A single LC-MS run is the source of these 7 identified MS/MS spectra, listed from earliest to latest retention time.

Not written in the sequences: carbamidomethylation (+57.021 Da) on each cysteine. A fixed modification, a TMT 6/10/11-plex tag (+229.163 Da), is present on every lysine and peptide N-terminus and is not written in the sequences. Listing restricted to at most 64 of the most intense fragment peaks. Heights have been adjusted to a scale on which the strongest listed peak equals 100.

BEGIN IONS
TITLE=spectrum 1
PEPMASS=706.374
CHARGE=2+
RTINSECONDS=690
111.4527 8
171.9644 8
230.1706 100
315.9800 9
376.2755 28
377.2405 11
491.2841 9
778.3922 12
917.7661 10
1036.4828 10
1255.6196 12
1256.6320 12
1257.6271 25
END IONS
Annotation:
376.28: y1 +K
377.24: b1 +F
491.28: b2 +N
778.39: b5 +EGT
1036.48: b7 +EE
230.17: cleaved tag
Proposed peptides:
1. FNEGTEEK (99%)

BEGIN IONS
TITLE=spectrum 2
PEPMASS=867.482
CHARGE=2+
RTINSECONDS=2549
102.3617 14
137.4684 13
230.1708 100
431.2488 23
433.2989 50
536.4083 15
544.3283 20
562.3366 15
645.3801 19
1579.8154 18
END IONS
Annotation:
433.30: y2 +GK
562.34: y3 +E
431.25: b3 +GSG
544.33: b4 +L
645.38: b5 +T
230.17: cleaved tag
Proposed peptides:
1. GSGLTWNNLEGK (90%)

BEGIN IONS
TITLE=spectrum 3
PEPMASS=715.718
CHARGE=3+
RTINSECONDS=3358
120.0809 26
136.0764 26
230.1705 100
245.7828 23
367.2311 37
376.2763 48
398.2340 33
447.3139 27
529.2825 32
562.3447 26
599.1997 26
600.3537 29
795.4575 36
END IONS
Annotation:
376.28: y1 +K
447.31: y2 +A
562.34: y3 +D
367.23: b1 +H
795.46: b5
398.23: b5(2+)
529.28: b7(2+) +FD
120.08: imm F
230.17: cleaved tag
Proposed peptides:
1. HVLTDFDQAIDVDAK (90%)

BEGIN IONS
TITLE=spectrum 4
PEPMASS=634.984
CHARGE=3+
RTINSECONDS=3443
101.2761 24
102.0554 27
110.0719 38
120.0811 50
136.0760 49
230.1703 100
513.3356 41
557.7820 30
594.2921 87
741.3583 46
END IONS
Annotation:
513.34: y2 +HK
594.29: b3 +GFC
741.36: b4 +F
102.06: imm E
110.07: imm H
120.08: imm F
136.08: imm Y
230.17: cleaved tag
Proposed peptides:
1. GFCFLEYEDHK (90%)

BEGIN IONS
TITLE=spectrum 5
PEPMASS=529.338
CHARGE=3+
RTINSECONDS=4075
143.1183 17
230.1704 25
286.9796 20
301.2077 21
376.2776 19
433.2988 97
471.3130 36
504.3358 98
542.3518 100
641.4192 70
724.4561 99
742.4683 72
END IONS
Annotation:
376.28: y1 +K
433.30: y2 +G
504.34: y3 +A
301.21: b1 +A
471.31: b3 +GI
542.35: b4 +A
641.42: b5 +V
742.47: b6 +T
724.46: b6-18
230.17: cleaved tag
Proposed peptides:
1. AGIAVTVAGLAGK (99%)

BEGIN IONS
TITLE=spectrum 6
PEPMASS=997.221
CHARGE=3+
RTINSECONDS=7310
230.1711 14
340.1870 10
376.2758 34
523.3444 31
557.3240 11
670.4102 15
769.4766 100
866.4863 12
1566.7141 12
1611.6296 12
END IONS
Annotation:
376.28: y1 +K
523.34: y2 +F
866.49: y5 +EDV
557.32: b3 +AQQ
670.41: b4 +I
769.48: b5 +V
230.17: cleaved tag
Proposed peptides:
1. AQQIVPCTVSQLLSAVQAEDVFK (90%)

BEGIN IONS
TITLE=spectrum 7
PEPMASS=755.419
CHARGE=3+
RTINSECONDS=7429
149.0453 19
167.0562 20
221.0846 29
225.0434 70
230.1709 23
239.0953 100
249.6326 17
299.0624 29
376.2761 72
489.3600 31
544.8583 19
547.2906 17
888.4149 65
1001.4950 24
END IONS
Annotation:
376.28: y1 +K
489.36: y2 +I
547.29: b3 +DTT
888.41: b6 +PDE
1001.50: b7 +L
230.17: cleaved tag
Proposed peptides:
1. DTTPDELLSAVM[Oxidation]SAVIK (90%)

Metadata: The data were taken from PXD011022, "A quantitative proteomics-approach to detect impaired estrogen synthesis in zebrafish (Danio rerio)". Species of origin: Danio rerio. The sample: material: testis; time: 21 days exposure. Enzyme: trypsin. Data were collected on Q Exactive.